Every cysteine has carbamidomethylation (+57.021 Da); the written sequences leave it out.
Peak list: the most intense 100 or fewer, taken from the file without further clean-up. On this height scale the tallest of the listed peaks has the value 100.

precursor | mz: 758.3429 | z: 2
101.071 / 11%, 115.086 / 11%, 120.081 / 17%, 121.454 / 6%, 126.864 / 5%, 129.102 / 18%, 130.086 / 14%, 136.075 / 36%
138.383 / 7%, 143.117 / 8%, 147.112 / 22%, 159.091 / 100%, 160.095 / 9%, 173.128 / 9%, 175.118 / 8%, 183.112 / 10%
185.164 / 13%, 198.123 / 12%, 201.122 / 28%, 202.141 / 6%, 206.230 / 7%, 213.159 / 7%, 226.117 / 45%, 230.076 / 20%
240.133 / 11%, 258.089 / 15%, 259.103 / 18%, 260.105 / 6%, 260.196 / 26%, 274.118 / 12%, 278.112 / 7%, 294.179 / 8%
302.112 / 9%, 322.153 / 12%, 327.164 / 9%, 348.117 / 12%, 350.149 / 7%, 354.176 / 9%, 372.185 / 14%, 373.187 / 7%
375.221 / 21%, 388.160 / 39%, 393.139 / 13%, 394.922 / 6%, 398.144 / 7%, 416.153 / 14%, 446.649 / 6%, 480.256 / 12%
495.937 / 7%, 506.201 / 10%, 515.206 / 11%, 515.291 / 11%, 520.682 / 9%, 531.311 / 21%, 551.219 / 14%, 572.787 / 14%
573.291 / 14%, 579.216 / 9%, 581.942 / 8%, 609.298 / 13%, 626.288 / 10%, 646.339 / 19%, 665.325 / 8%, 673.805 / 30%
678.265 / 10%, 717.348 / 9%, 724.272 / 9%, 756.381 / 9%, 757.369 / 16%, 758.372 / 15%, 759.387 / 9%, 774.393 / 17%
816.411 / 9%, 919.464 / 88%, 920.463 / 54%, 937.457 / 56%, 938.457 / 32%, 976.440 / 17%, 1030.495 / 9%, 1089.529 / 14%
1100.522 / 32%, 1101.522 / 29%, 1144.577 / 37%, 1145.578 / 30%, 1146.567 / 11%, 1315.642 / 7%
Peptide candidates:
1. GGDWYYQDGVDIK	99%
PTMs: none
Molecular formula: C69H94N16O23
Cleavages seen: 9 of 12
Neutral mass: 1514.671 Da
Residues the ladder does not order: G1-D3, G9-V10
Peaks accounted for: imm(Q) at 101.071, y1-H2O at 129.102, y1-NH3 at 130.086, imm(Y) at 136.075, y1 at 147.112, imm(W) at 159.091, imm(W) isotope at 160.095, b3 at 230.076, y2 at 260.196, int(DW-CO) at 274.118, int(DW) at 302.112, int(WY-CO) at 322.153, int(WY) at 350.149, y3 at 375.221, a4 at 388.160, b4-H2O at 398.144, b4 at 416.153, y5 at 531.311, a5 at 551.219, b5 at 579.216, y6 at 646.339, b6-H2O at 724.272, y7-H2O at 756.381, y7 at 774.393, y8 at 937.457, y8 isotope at 938.457, y9 at 1100.522, y9 isotope at 1101.522

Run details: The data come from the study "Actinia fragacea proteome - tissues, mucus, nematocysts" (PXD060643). The sample originates from Actinia fragacea. Experimental condition: extract: SDT buffer protein extract, trypsin digest. The proteins had been digested by trypsin. Spectra from Q Exactive HF.